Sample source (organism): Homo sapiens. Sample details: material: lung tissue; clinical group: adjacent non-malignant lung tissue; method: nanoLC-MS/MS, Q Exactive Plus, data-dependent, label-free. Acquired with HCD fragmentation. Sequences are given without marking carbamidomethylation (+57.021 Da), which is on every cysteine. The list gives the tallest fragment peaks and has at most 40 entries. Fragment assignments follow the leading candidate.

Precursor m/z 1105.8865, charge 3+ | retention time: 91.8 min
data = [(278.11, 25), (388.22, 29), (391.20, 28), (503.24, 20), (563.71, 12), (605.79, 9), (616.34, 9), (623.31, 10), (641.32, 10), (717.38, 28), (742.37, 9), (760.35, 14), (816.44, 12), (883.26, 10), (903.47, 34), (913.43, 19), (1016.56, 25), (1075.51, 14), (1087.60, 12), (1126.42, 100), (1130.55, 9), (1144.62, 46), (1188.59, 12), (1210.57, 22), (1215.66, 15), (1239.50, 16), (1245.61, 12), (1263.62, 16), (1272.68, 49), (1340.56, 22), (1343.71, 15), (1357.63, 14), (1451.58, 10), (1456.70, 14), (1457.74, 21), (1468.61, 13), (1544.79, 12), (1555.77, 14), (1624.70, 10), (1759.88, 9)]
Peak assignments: y4 at 388.22, y5 at 503.24, b8-H2O at 623.31, b8 at 641.32, y7 at 717.38, b9 at 742.37, y8 at 816.44, y9 at 903.47, b11 at 913.43, y10 at 1016.56, y11 at 1087.60, y12 at 1144.62, b14 at 1210.57, y13 at 1215.66, y14 at 1272.68, y15 at 1343.71, b15 at 1357.63, b16 at 1456.70, y17 at 1544.79, b17 at 1555.77, y19 at 1759.88
Call: GAGLEGGVTGNPAEFVVNTSNAGAGALSVTIDGPSK with an M+1 precursor
Posterior probability: 0.90
PTMs: none
Elemental formula: C141H228N40O52
Calculated mass: 3313.6426 Da
Cleavages seen: 19 of 35
Organism: Homo sapiens